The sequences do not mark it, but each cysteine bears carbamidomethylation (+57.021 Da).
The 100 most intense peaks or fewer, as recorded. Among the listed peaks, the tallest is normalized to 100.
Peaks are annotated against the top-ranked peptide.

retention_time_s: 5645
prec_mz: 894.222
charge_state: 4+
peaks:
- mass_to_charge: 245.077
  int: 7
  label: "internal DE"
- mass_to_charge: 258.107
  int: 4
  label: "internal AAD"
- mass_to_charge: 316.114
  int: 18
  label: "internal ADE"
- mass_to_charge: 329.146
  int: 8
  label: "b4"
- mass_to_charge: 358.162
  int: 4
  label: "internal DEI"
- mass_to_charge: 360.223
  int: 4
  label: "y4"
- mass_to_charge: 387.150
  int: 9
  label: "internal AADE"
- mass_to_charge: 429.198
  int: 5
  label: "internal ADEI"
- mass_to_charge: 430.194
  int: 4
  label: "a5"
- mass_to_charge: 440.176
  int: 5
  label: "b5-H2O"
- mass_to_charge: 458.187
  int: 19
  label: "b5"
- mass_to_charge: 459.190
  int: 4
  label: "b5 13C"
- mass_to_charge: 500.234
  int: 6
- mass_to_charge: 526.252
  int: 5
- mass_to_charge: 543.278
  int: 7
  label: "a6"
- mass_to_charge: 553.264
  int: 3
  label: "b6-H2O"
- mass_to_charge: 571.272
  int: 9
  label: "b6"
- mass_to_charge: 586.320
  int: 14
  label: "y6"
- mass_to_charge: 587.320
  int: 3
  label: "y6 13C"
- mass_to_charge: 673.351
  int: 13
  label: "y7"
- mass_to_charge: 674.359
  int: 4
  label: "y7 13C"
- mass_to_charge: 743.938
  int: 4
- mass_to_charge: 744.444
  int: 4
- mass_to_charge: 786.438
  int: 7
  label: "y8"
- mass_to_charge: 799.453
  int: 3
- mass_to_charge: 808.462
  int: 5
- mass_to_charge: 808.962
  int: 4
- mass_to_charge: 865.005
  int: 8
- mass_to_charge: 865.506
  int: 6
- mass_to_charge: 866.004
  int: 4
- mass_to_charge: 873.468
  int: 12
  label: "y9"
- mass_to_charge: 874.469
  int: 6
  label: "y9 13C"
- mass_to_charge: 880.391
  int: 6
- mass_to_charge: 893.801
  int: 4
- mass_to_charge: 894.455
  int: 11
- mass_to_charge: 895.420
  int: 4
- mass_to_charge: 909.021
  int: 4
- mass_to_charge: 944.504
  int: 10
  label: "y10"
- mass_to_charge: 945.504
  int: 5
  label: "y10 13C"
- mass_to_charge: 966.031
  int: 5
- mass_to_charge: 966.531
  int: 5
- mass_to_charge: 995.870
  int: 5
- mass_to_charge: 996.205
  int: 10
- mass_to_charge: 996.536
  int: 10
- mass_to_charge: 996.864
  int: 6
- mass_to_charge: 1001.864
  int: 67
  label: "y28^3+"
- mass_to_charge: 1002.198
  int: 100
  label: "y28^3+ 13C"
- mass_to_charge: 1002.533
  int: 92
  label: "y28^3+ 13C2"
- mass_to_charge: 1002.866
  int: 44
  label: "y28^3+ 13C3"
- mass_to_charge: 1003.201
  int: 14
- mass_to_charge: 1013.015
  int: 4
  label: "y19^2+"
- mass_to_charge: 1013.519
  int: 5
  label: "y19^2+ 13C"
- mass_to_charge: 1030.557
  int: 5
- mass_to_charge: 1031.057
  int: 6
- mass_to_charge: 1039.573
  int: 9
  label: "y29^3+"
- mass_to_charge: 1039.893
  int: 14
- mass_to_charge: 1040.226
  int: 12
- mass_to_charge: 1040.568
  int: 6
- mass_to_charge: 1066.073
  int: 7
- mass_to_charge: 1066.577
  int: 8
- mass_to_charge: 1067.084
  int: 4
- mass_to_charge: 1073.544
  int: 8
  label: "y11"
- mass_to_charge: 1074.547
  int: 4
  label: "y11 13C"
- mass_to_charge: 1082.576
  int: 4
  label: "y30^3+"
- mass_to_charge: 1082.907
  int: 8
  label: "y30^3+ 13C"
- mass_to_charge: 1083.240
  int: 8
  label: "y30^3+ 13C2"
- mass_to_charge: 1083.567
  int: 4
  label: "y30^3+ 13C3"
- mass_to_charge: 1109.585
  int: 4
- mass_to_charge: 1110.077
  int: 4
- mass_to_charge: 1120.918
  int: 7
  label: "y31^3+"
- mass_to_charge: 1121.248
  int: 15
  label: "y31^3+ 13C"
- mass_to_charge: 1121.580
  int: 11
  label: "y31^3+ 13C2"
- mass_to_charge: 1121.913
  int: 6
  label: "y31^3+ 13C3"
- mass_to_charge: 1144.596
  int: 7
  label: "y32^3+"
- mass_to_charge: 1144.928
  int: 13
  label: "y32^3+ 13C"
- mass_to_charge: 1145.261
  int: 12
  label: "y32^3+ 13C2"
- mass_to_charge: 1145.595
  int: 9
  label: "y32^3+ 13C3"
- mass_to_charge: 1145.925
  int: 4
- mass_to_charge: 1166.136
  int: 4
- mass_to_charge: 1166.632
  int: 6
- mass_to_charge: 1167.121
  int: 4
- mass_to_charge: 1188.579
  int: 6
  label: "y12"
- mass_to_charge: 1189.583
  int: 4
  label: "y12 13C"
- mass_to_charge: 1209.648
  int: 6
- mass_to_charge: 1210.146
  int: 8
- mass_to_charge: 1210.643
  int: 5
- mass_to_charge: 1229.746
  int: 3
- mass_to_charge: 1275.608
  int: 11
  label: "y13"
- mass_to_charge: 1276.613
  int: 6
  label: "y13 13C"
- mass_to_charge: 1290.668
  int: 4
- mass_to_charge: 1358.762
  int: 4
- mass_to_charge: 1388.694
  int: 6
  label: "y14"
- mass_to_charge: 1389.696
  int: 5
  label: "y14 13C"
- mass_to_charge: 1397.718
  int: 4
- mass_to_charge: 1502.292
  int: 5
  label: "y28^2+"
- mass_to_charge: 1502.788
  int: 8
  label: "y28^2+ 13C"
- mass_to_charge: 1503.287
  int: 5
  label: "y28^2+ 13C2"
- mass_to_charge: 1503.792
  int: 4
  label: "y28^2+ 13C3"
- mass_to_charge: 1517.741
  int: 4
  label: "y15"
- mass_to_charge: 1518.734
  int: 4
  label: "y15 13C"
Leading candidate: AAADEIPLTLAVLRDHIEKELSDEASLSPEAAAK - 99%
Calculated mass: 3572.8574 Da; Bonds covered: 17 of 33; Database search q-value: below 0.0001; Residues whose order the peaks leave open: P7-D15, H16-K19, P29-E30, A31-K34

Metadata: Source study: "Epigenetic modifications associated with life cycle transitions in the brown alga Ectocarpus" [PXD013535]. Sample source (organism): Ectocarpus siliculosus. Recorded for this sample: strain: Ec32; material: histones from isolated nuclei; extract: acid-extracted histones, SDS-PAGE gel band, protease digest. Protein digestion was performed with trypsin. How were the spectra acquired? On Q Exactive HF-X, using HCD.